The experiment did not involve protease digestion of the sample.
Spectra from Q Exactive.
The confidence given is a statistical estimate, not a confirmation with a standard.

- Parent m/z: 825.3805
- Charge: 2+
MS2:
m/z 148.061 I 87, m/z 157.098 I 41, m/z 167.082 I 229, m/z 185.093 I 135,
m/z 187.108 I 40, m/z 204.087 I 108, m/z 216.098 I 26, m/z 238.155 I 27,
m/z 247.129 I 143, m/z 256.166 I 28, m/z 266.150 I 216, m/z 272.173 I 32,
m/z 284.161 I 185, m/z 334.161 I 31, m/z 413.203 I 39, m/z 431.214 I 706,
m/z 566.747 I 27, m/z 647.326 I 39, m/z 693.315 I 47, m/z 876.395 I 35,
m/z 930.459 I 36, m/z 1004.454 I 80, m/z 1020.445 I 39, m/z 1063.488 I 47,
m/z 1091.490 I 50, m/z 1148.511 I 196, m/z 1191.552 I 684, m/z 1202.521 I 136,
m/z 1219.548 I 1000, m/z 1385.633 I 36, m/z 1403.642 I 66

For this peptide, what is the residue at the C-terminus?
E, glutamate.

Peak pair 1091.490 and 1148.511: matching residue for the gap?
The gap is 57.021, which matches glycine (G), residue mass 57.021.

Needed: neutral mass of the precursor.
The m/z less the proton mass (1.00728), all multiplied by 2, is 1648.746 Da.

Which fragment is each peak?
148.061,y(1) +E
247.129,y(2) +V
334.161,y(3) +S
431.214,y(4) +P
930.459,y(10)
216.098,b(2) +TN
876.395,b(7)
1020.445,b(9) +GS
1091.490,b(10) +A
1148.511,b(11) +G
1219.548,b(12) +A
1403.642,b(14) +PS
413.203,y(4)-H2O
1202.521,b(12)-NH3
1385.633,b(14)-H2O
693.315,b(14)-H2O 2+
1063.488,a(10)
1191.552,a(12)
157.098,int. PS-CO
167.082,int. PS-H2O
185.093,int. PS
187.108,int. SV
266.150,int. PSV-H2O
284.161,int. PSV

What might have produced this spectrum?
TNNQDFRGSAGAPSVE
How sure: 99%

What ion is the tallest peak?
m/z 1219.548 is assigned as b(12), that is, the first 12 residues (TNNQDFRGSAGA), charge 1+.